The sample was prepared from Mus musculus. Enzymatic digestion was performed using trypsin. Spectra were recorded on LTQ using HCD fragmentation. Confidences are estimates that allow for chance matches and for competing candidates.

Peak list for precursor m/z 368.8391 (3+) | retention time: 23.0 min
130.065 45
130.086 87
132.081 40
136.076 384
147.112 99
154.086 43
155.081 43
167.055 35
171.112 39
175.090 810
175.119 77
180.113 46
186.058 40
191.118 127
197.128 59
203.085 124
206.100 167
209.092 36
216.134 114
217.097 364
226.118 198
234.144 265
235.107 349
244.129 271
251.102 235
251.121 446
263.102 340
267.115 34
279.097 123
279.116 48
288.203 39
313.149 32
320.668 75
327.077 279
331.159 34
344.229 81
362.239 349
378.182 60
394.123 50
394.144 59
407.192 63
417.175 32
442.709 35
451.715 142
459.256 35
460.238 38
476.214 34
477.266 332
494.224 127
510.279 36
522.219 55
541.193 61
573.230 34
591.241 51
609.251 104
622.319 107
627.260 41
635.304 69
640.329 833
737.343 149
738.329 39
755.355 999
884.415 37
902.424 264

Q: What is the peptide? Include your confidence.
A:
1. AMFDYDKSK | 99%

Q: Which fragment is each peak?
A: y_6 755.355; y_5 640.329; a_2 175.090; MF-CO internal 251.121; imm Y 136.076; FD-CO internal 235.107; y_3 362.239; FD internal 263.102; y_4 477.266; DK internal 244.129; y_2 234.144; y_7 902.424; DY-CO internal 251.102; y_6-H2O 737.343; y_7++ 451.715; YDKS internal 494.224; b_2 203.085; DY internal 279.097; y_2-H2O 216.134; y_5-H2O 622.319; y_1 147.112; y_1-NH3 130.086; y_3-H2O 344.229; y_5++ 320.668; YDK internal 407.192; FDYD internal 541.193; y_6++ 378.182; MFD internal 394.144; DYDK internal 522.219; DYD internal 394.123; MF internal 279.116; y_6-NH3 738.329; y_4-NH3 460.238; y_7-H2O 884.415; y_7-H2O++ 442.709; y_4-H2O 459.256; DKS internal 331.159; DKS-H2O internal 313.149

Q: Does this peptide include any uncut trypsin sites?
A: 1 found, after K7.

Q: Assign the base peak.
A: Peak m/z 755.355 -> y_6: the last 6 residues (DYDKSK), charge 1+.